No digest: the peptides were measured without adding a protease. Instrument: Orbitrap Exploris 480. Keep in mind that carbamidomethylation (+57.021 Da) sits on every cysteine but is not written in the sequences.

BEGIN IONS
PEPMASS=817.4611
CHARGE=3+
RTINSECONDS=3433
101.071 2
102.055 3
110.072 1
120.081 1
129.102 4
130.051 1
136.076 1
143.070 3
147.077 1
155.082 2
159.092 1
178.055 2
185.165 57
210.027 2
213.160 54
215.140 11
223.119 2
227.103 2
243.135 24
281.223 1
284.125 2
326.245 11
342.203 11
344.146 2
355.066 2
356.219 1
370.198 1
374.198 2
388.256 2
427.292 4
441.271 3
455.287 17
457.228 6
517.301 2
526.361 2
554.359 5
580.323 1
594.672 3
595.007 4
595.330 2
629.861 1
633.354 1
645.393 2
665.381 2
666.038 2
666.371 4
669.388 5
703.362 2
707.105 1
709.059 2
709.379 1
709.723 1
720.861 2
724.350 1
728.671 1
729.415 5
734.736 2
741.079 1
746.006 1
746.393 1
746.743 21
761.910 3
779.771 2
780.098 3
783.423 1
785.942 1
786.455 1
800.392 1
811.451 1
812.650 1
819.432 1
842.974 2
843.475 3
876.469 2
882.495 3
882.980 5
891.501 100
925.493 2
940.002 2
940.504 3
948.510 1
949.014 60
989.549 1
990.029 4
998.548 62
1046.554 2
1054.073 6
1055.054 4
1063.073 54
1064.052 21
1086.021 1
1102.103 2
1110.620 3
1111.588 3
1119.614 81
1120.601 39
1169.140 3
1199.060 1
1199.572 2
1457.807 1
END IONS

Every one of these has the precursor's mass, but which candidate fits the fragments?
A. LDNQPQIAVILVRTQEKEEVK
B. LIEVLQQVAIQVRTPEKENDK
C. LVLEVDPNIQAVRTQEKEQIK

It's C: LVLEVDPNIQAVRTQEKEQIK.

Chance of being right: 0.99
Fragment ions: {"imm Q": 101.071, "imm E": 102.055, "y1-H2O": 129.102, "a2": 185.165, "b2": 213.160, "int(LE-CO)": 215.140, "int(LE)": 243.135, "b3": 326.245, "int(VLE)": 342.203, "int(EVD)": 344.146, "y3": 388.256, "a4": 427.292, "int(VLEV)": 441.271, "b4": 455.287, "int(LEVD)": 457.228, "y4": 517.301, "a5": 526.361, "b5": 554.359, "y9++": 580.323, "y10++": 629.861, "y5": 645.393, "y11++": 665.381, "b6": 669.388, "y12++": 729.415, "y19+++": 746.743, "y20+++": 779.771, "y20+++ 13C": 780.098, "y13++": 785.942, "precursor-H2O+++": 811.451, "y14++": 842.974, "y14++ 13C": 843.475, "y15-H2O++": 882.495, "y15-NH3++": 882.980, "y15++": 891.501, "y16-H2O++": 940.002, "y16-NH3++": 940.504, "y16++": 949.014, "y17-H2O++": 989.549, "y17-NH3++": 990.029, "y17++": 998.548, "y18-H2O++": 1054.073, "y18++": 1063.073, "y19-H2O++": 1110.620, "y19++": 1119.614, "y20++": 1169.140, "y12": 1457.807}